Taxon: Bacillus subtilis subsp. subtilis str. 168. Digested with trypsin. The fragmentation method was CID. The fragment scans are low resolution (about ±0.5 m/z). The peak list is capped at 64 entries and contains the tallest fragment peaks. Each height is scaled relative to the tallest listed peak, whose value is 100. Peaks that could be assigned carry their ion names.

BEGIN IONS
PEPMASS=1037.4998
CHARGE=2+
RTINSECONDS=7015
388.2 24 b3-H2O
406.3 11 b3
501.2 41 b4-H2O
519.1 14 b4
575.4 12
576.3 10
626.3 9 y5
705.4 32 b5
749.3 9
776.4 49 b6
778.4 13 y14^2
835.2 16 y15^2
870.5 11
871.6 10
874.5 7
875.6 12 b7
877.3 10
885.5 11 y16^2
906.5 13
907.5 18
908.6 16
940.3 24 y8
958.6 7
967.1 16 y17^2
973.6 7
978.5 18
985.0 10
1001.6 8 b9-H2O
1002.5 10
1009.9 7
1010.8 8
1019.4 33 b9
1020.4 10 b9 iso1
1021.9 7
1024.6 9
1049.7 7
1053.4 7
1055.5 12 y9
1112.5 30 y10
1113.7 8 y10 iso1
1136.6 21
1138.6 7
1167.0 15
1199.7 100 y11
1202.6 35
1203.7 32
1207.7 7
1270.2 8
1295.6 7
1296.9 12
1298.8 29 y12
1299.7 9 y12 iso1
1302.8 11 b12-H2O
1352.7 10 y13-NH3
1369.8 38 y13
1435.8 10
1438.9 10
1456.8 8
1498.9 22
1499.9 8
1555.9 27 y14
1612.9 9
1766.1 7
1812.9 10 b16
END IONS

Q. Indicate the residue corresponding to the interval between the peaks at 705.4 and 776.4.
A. Observed 71.0, residue mass 71.0, matched to alanine (A).

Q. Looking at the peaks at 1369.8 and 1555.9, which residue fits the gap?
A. Between the peaks lies a gap of 186.1, matching tryptophan (W), for which the residue mass is 186.1.

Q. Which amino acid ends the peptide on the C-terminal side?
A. Residue: lysine (K).

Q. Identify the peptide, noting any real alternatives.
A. [Delta:H(2)C(2)]-DYTIWAVSGDSVQNHIDK 0.90

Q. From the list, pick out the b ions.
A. b3, b4, b5, b6, b7, b9 and b16.

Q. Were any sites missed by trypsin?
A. Count: 0.